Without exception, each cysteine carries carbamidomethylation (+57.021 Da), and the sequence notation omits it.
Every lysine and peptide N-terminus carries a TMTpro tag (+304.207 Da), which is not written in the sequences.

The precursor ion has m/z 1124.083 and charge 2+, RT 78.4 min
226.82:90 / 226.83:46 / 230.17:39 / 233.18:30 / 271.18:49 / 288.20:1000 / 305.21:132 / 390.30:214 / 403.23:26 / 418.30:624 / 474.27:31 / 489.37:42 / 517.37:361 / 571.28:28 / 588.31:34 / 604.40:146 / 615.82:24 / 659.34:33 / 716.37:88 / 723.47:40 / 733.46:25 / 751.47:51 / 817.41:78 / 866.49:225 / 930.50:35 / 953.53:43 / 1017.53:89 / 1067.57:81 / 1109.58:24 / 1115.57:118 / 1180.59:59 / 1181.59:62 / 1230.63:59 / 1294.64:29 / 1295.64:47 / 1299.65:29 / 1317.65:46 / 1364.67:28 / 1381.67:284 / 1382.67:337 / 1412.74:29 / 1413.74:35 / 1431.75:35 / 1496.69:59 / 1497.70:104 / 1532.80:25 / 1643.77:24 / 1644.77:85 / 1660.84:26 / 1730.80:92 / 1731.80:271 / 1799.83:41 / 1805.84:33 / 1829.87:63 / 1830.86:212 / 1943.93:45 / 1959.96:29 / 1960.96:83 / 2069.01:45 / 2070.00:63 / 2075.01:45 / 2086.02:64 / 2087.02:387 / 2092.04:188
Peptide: LVSFDSNYSLTGANADIR
Assignment confidence: 0.99
PTMs: only the fixed ones; Formula: C92[13C]7H156N24[15N]2O33; Explained intensity: 71%; Bond coverage: 16 of 17; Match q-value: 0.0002; Source protein: Molybdopterin oxidoreductase, iron-sulfur binding subunit (hmoA, Q6MML9); Neutral mass: 2246.151 Da; Residues whose order the peaks leave open: I17-R18
Peaks accounted for:
288.20  y2
418.30  b1
517.37  b2
1382.67  y13 M+1
1381.67  y13
866.49  b5
390.30  a1
604.40  b3
305.21  intact tag
1115.57  precursor-17^2
1497.70  y14 M+1
1730.80  y16
1017.53  y10
716.37  y7
1067.57  b7
817.41  y8
1829.87  y17
1181.59  y11 M+1
1230.63  b8
1180.59  y11
1496.69  y14
751.47  b4
271.18  y2-17
1317.65  b9
953.53  b6
489.37  a2
723.47  a4
930.50  y9
1413.74  b10-18 M+1
588.31  y5
659.34  y6
474.27  y4
1959.96  b16
1294.64  y12
1412.74  b10-18
1299.65  b9-18
571.28  y5-17
403.23  y3
733.46  b4-18
1643.77  y15

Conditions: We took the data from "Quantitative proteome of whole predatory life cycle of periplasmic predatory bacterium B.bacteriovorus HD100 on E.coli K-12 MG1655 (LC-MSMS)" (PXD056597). The sample is from Bdellovibrio bacteriovorus HD100. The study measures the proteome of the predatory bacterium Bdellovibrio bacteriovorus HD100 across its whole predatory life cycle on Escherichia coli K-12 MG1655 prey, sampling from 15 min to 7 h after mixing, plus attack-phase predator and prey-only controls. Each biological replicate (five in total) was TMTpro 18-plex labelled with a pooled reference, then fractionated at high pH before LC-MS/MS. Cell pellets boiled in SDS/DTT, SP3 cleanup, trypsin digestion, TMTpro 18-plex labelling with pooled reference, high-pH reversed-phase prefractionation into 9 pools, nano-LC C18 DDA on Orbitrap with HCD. The sample: strain: HD100 and K-12 MG1655; material: cell pellet; genotype: wild type; medium: Ca/HEPES buffer. Peptides were produced with trypsin as the protease. Acquisition instrument: Orbitrap Fusion Lumos.